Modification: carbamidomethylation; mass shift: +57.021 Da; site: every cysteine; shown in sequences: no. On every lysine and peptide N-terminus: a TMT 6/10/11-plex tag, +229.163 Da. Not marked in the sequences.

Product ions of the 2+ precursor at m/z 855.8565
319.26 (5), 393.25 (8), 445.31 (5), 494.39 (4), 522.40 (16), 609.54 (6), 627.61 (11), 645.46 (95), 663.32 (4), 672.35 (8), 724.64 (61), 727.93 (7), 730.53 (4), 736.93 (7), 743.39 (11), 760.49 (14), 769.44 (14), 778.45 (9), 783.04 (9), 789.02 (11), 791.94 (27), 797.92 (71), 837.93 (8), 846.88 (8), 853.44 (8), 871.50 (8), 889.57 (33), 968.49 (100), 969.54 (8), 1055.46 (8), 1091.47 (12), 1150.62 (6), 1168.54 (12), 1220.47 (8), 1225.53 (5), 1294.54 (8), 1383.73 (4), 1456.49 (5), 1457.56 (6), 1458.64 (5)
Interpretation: YESDEDSLGS[Phospho]SGR
Confidence: good
Other candidates: YESDEDSLGSS[Phospho]GR (speculative)
The doubt is over which residue is modified.
PTMs: phosphorylation on S10
Mass error: +0.0 ppm
Matched intensity: 66%
Bonds covered: 10 of 12
Taxon: Homo sapiens
Measured neutral mass: 1709.698 Da
Peak identities, assuming the first:
- y3, 319.26
- y7, 743.39
- b1, 393.25
- b2, 522.40
- b3, 609.54
- b4, 724.64
- b5, 853.44
- b6, 968.49
- b7, 1055.46
- b8, 1168.54
- b9, 1225.53
- y5-H3PO4, 445.31
- y7-H3PO4, 645.46
- y8-H3PO4, 760.49
- y9-H3PO4, 889.57
- y11-H3PO4, 1091.47
- y12-H3PO4, 1220.47
- b8-H2O, 1150.62
- b10-H3PO4, 1294.54
- a2, 494.39
- prec-H2O++, 846.88

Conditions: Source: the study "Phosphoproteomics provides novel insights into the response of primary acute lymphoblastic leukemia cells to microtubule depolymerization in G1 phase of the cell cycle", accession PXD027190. Species of origin: Homo sapiens. Sample conditions: strain: ALL-5 primary acute lymphoblastic leukemia cells; material: cells (G1 phase, elutriated); health: acute lymphoblastic leukemia; medium: Iscove's Modified Dulbecco's Medium with supplements; extract: phosphopeptide enriched (TiO2 and Fe-NTA). The peptides come from proteins digested with trypsin. Measured on Orbitrap Fusion Lumos. MS2 resolution: low (0.5 m/z tolerance).